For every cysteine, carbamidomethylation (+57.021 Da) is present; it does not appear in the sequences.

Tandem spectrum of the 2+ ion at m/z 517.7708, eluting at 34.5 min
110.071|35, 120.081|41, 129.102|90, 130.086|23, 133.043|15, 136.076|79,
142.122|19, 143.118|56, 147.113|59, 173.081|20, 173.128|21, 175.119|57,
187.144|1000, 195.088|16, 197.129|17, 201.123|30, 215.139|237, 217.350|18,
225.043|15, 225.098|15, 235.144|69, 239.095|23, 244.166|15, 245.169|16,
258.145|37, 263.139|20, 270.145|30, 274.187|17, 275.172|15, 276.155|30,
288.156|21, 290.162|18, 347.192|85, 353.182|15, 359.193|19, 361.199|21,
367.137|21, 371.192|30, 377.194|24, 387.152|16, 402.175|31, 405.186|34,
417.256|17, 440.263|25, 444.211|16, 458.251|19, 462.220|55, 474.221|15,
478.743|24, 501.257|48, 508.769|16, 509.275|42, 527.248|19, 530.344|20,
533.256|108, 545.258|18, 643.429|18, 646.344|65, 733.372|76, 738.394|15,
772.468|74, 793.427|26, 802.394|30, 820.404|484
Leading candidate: TLSSIADAEK
Certainty: 99%
Alternatives: none close
Explained intensity: 70%; Bond coverage: 8 of 9; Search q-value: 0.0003; Protein match: Synaptic vesicle protein EHS-1 and related EH domain proteins (A0A0F7SF04); Position in protein: 685-694; Organism: Phaffia rhodozyma; Measured neutral mass: 1033.527 Da; Residues the ladder does not order: T1-L2
Assigned peaks: 187.14 is a2; 820.40 is y8; 215.14 is b2; 533.26 is y5; 129.10 is y1-H2O; 347.19 is y3; 733.37 is y7; 646.34 is y6; 147.11 is y1; 462.22 is y4; 258.15 is y2-H2O; 276.16 is y2; 802.39 is y8-H2O; 201.12 is internal LS; 371.19 is b4-H2O; 270.15 is internal LSS-H2O; 130.09 is y1-NH3; 288.16 is internal LSS; 173.13 is internal LS-CO; 359.19 is internal SSIA; 197.13 is b2-H2O; 387.15 is internal ADAE; 444.21 is y4-H2O; 508.77 is prec-H2O++

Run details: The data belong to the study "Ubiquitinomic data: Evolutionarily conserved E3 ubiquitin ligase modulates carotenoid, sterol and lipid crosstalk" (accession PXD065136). Organism: Phaffia rhodozyma. Experimental condition: strain: CBS 6938; material: cells; time: 12 h culture; extract: K-ε-GG ubiquitin remnant peptide enrichment. The protease here was trypsin. For these measurements the instrument was Q Exactive HF-X and fragmentation was done by HCD.